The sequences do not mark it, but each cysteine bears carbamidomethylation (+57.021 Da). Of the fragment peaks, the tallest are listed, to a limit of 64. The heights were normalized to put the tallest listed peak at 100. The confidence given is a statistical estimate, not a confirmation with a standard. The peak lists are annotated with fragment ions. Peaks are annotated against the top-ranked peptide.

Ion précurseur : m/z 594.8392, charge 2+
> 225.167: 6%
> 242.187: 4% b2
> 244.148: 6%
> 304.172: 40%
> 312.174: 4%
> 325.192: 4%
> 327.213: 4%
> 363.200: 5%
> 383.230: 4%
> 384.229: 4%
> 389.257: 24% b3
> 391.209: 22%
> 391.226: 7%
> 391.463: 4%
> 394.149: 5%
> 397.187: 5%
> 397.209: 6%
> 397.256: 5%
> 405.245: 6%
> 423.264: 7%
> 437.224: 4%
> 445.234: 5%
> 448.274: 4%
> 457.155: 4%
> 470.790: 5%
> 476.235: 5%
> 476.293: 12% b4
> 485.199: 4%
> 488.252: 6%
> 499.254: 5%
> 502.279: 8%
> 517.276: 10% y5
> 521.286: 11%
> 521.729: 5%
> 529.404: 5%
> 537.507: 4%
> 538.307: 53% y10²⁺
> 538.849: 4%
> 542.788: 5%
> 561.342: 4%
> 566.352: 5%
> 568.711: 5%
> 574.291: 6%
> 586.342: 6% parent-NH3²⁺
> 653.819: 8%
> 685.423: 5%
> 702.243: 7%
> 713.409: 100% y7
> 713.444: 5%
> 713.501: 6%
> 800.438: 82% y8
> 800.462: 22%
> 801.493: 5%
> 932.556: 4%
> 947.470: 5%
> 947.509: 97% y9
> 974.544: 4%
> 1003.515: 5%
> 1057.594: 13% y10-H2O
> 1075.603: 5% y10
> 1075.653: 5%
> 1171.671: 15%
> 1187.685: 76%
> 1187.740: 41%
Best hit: IKFSPVVAGDR
How sure: near certain, 98%
Alternatives: none found
Modifications: none; Elemental formula: C54H89N15O15; Calculated mass: 1187.6663 Da; Precursor error: -2.0 ppm; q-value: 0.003; Observed mass: 1187.664 Da; Order not fixed by the main ion series: P5-V6, V7-R11

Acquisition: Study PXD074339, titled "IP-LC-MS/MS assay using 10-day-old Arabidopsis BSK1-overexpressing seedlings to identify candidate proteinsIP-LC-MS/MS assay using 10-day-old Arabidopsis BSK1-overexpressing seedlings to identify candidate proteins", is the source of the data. Sample origin: Arabidopsis thaliana. Conditions of this sample: material: seedlings; time: 10 days; extract: anti-GFP immunoprecipitation. Cleavage enzyme: trypsin. The peptide ions were fragmented by CID; the mass spectrometer was timsTOF Pro.